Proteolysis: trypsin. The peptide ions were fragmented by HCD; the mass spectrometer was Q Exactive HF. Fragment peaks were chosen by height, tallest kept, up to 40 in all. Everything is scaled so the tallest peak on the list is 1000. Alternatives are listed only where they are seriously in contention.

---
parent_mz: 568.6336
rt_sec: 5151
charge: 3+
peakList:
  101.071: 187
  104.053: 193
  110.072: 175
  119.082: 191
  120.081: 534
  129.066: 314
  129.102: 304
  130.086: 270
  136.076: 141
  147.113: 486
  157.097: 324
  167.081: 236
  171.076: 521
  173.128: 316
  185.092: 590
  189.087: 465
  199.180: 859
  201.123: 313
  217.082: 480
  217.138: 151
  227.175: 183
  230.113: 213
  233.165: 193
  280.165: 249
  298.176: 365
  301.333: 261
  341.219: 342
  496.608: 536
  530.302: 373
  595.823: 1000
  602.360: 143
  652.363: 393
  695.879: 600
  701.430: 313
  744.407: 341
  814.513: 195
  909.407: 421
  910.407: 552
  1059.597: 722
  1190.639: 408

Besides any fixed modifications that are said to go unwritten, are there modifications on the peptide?
No.

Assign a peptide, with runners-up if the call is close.
TDPSIMGGMIVRIGEK, near certain

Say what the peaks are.
y11++ = 595.823 | y10 = 1059.597 | y13++ = 695.879 | int. PS = 185.092 | y14+++ = 496.608 | y1 = 147.113 | b2 = 217.082 | a2 = 189.087 | y11 = 1190.639 | y12++ = 652.363 | y10++ = 530.302 | int. PSI = 298.176 | y14++ = 744.407 | int. PS-CO = 157.097 | int. SI-CO = 173.128 | int. SI = 201.123 | y6 = 701.430 | y1-H2O = 129.102 | y1-NH3 = 130.086 | int. PSI-H2O = 280.165 | int. PS-H2O = 167.081 | y7 = 814.513 | immonium M = 104.053 | y5 = 602.360